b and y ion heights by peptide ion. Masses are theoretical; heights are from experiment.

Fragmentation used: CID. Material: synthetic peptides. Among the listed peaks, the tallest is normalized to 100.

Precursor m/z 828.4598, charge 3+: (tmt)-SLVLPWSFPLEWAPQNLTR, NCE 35
276.167 / 3 "y2+"
316.180 / 2 "y5++"
364.706 / 3 "y6++"
389.251 / 2 "y3+"
400.225 / 2 "y7++"
430.286 / 3 "b2+"
493.264 / 3 "y8++"
503.294 / 4 "y4+"
529.355 / 11 "b3+"
557.786 / 5 "y9++"
614.328 / 3 "y10++"
631.352 / 3 "y5+"
642.439 / 51 "b4+"
662.854 / 34 "y11++"
728.405 / 100 "y6+"
736.388 / 9 "y12++"
739.492 / 9 "b5+"
779.904 / 12 "y13++"
799.442 / 44 "y7+"
872.944 / 9 "y14++"
921.470 / 4 "y15++"
925.571 / 11 "b6+"
978.012 / 3 "y16++"
985.521 / 27 "y8+"
1012.603 / 13 "b7+"
1027.547 / 1 "y17++"
1084.089 / 4 "y18++"
1114.564 / 15 "y9+"
1159.671 / 42 "b8+"
1227.648 / 4 "y10+"
1324.701 / 11 "y11+"
1369.808 / 2 "b10+"
1471.769 / 1 "y12+"
1498.851 / 12 "b11+"

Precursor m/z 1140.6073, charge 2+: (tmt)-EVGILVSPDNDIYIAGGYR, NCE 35
359.213 / 16 "b1+"
395.204 / 3 "y3+"
452.225 / 4 "y4+"
458.281 / 21 "b2+"
514.264 / 4 "y9++"
515.303 / 41 "b3+"
523.262 / 9 "y5+"
571.285 / 6 "y10++"
628.387 / 62 "b4+"
636.346 / 3 "y6+"
677.325 / 1 "y12++"
741.471 / 79 "b5+"
770.376 / 3 "y14++"
799.410 / 15 "y7+"
840.539 / 81 "b6+"
883.460 / 4 "y16++"
911.970 / 7 "y17++"
912.494 / 65 "y8+"
927.571 / 57 "b7+"
1024.624 / 6 "b8+"
1027.521 / 10 "y9+"
1141.564 / 6 "y10+"
1253.694 / 7 "b10+"
1256.591 / 12 "y11+"
1353.643 / 76 "y12+"
1368.721 / 29 "b11+"
1440.675 / 100 "y13+"
1481.805 / 6 "b12+"
1539.744 / 40 "y14+"
1644.868 / 7 "b13+"
1652.828 / 34 "y15+"
1757.952 / 4 "b14+"
1765.912 / 3 "y16+"
1822.933 / 13 "y17+"
1828.989 / 4 "b15+"
1886.011 / 1 "b16+"
1922.002 / 13 "y18+"

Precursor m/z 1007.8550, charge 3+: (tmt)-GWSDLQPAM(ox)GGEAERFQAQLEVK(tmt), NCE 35
376.276 / 38 "y1+"
473.271 / 12 "b2+"
475.344 / 25 "y2+"
604.387 / 25 "y3+"
674.401 / 25 "y9++"
675.330 / 100 "b4+"
717.471 / 12 "y4+"
774.441 / 38 "y11++"
788.414 / 25 "b5+"
845.529 / 12 "y5+"
895.984 / 25 "y14++"
915.936 / 12 "b15++"
916.473 / 88 "b6+"
969.501 / 12 "y15++"
989.470 / 62 "b16++"
1044.625 / 12 "y7+"
1053.499 / 50 "b17++"
1174.118 / 75 "y19++"
1191.693 / 12 "y8+"
1274.110 / 38 "b21++"
1275.147 / 25 "y21++"
1323.645 / 25 "b22++"